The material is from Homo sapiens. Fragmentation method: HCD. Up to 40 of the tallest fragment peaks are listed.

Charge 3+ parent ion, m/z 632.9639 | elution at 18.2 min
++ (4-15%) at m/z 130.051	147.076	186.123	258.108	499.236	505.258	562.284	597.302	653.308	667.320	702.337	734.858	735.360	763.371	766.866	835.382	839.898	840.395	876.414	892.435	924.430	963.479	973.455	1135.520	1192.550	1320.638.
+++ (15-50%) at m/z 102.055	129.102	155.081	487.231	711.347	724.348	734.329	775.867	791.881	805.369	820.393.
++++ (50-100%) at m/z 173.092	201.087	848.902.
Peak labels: {"imm. E": 102.055, "y1-NH3": 130.051, "y1": 147.076, "int PG": 155.081, "a2": 173.092, "int GK": 186.123, "b2": 201.087, "b3": 258.108, "y10^2": 487.231, "y4": 505.258, "y5": 562.284, "y7": 734.329, "y16^2": 734.858, "y16^2+i": 735.360, "y17^2": 763.371, "y18^2": 791.881, "y8": 805.369, "y19^2": 820.393, "b11-H2O": 835.382, "y20-H2O^2": 839.898, "y20-NH3^2": 840.395, "y20^2": 848.902, "y9": 876.414, "b12": 924.430, "y10": 973.455}
Proposed peptide: AEGGGGGGRPGAPAAGDGKTEQ
Estimated confidence: high
Other contenders: -
Monoisotopic mass: 1895.8722 Da
Precursor mass error: -1.2 ppm
Explained intensity: 78%
Bond coverage: 12 of 21
Taxon: Homo sapiens
Residues the ladder does not order: A1-E2, G7-A12, G16-D17, K19-E21